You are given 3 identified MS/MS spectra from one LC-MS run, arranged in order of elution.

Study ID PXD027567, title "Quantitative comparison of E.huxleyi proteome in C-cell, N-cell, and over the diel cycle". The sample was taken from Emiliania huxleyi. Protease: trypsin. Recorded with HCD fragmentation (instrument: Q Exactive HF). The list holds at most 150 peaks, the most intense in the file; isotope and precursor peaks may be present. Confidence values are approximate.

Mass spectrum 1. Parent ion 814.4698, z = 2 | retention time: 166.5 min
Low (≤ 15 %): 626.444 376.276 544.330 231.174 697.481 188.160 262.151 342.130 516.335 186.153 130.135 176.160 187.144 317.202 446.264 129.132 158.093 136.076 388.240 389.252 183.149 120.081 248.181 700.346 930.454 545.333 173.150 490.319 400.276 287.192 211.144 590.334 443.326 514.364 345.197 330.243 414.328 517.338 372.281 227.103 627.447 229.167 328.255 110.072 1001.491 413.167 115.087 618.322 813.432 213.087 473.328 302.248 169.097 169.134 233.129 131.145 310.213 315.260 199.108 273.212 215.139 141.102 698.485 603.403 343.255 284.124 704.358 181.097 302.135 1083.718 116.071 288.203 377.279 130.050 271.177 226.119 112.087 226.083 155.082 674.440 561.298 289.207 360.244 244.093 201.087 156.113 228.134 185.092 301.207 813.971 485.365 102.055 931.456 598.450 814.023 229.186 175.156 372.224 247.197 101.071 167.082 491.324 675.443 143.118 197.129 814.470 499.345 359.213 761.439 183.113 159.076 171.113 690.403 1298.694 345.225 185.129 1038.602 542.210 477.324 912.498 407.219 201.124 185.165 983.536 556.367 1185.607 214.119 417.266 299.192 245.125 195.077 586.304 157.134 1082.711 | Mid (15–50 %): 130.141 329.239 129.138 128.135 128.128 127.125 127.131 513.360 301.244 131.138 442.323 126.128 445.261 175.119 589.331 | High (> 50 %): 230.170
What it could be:
1. [TMT6plex]-VLALAPEDAETLR at M+1, very high, 99%
Ion assignments:
102.06,imm E
112.09,imm R-NH3
126.13,reporter
127.13,reporter
127.13,reporter
128.13,reporter
128.14,reporter
129.13,reporter
129.14,reporter
130.14,reporter
130.14,reporter
131.14,reporter
131.15,reporter
158.09,y1-NH3
175.12,y1
230.17,intact tag
231.17,intact tag iso1
271.18,y2-NH3
284.12,internal AET-H2O
288.20,y2
301.24,a1
302.14,internal AET
302.25,a1 iso1
329.24,b1
330.24,b1 iso1
342.13,internal PED
372.22,y3-NH3
389.25,y3
413.17,internal APED
414.33,a2
442.32,b2
443.33,b2 iso1
485.37,a3
513.36,b3
514.36,b3 iso1
542.21,internal PEDAE
589.33,y5
590.33,y5 iso1
598.45,a4
626.44,b4
627.45,b4 iso1
697.48,b5
698.49,b5 iso1
704.36,y6
813.97,p(2+)
814.47,p(2+) iso1
930.45,y8
931.46,y8 iso1
1001.49,y9
1038.60,b8
1185.61,y11
1298.69,y12

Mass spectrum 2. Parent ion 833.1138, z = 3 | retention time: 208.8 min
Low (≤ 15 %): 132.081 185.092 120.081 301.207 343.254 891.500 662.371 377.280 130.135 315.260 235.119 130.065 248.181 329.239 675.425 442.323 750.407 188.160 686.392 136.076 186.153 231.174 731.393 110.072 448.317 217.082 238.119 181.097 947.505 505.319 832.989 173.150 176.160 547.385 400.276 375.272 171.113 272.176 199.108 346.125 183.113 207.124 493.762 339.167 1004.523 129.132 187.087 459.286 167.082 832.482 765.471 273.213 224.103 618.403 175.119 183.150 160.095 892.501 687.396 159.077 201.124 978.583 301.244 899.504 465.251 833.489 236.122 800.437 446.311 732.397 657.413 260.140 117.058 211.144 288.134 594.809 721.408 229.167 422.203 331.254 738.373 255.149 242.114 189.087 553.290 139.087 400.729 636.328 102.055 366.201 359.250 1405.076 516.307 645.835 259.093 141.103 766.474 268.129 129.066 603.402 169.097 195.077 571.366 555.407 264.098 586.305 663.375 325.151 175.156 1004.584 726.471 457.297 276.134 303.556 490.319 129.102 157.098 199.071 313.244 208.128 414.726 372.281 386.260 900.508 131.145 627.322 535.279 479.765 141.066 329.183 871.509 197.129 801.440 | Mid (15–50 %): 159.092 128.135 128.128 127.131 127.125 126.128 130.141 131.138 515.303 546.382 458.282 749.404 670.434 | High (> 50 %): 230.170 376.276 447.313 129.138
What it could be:
1. [TMT6plex]-AVDFSPTGTTTWISEEVAK[TMT6plex], very high, 99%
Ion assignments:
102.06,imm E
120.08,imm F
126.13,reporter
127.13,reporter
127.13,reporter
128.13,reporter
128.14,reporter
129.13,reporter
129.14,reporter
130.14,reporter
130.14,reporter
131.14,reporter
131.15,reporter
141.07,internal TG-H2O
157.10,internal SP-CO
159.08,internal TG
159.09,imm W
160.10,imm W iso1
167.08,internal SP-H2O
171.11,internal VA
181.10,internal PT-H2O
183.11,internal IS-H2O
185.09,internal SP
189.09,internal SE-CO
199.07,internal SE-H2O
199.11,internal PT
201.12,internal IS
217.08,internal SE
230.17,intact tag
231.17,intact tag iso1
259.09,internal EE
260.14,internal TW-CO
273.21,a1
288.13,internal TW
301.21,b1
346.13,internal SEE
359.25,y1-NH3
372.28,a2
376.28,y1
377.28,y1 iso1
400.28,b2
447.31,y2
448.32,y2 iso1
515.30,b3
516.31,b3 iso1
546.38,y3
547.39,y3 iso1
657.41,y4-H2O
662.37,b4
663.38,b4 iso1
675.43,y4
721.41,a5
731.39,b5-H2O
732.40,b5-H2O iso1
749.40,b5
750.41,b5 iso1
891.50,y6
892.50,y6 iso1
947.51,b7
1004.52,b8
1004.58,y7

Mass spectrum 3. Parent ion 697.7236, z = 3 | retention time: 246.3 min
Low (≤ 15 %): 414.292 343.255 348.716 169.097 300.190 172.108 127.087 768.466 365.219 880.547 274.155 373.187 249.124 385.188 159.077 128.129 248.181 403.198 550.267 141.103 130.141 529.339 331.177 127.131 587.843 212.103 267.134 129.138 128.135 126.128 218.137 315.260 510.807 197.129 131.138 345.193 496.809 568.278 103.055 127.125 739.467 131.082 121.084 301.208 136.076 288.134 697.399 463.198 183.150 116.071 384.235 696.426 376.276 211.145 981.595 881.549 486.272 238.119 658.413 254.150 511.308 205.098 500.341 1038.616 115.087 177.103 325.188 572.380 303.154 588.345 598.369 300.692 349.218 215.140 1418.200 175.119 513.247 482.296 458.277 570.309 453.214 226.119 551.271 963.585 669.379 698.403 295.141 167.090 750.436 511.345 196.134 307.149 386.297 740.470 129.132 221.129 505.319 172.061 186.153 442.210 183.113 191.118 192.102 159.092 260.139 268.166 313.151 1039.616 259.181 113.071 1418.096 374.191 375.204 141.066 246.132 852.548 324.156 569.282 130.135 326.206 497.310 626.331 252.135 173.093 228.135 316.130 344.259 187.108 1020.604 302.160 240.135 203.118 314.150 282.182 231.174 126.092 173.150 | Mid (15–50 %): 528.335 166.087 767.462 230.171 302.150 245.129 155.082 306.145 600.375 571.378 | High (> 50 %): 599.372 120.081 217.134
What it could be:
1. [TMT6plex]-LANAPALTGPGFALPFGTF, very high, 99%
Ion assignments:
120.08,imm F
121.08,imm F iso1
126.13,reporter
127.09,internal GP-CO
127.13,reporter
127.13,reporter
128.13,reporter
128.14,reporter
129.13,reporter
129.14,reporter
130.14,reporter
130.14,reporter
131.08,internal TG-CO
131.14,reporter
141.07,internal TG-H2O
141.10,internal AP-CO
155.08,internal GP
159.08,internal TG
166.09,y1
167.09,y1 iso1
169.10,internal AP
177.10,internal GF-CO
183.15,internal LP-CO
197.13,internal LT-H2O
205.10,internal GF
211.15,internal LP
212.10,internal GPG
215.14,internal LT
217.13,internal PF-CO
218.14,internal PF-CO iso1
230.17,intact tag
231.17,intact tag iso1
240.14,internal APA
245.13,internal PF
246.13,internal PF iso1
249.12,y2-H2O
267.13,y2
282.18,internal PAL
302.15,internal PGF
303.15,internal PGF iso1
306.15,y3-H2O
307.15,y3-H2O iso1
313.15,internal TGPG
315.26,a1
324.16,y3
343.26,b1
344.26,b1 iso1
373.19,internal PGFA
374.19,internal PGFA iso1
386.30,a2
403.20,internal PFGT
414.29,b2
453.21,y4-H2O
486.27,internal PGFAL
500.34,a3
528.34,b3
529.34,b3 iso1
550.27,y5-H2O
551.27,y5-H2O iso1
568.28,y5
569.28,y5 iso1
571.38,a4
572.38,a4 iso1
599.37,b4
600.38,b4 iso1
739.47,a6
740.47,a6 iso1
750.44,b6-NH3
767.46,b6
768.47,b6 iso1
852.55,a7
880.55,b7
881.55,b7 iso1
963.59,b8-H2O
981.60,b8
1020.60,b9-H2O
1038.62,b9
1039.62,b9 iso1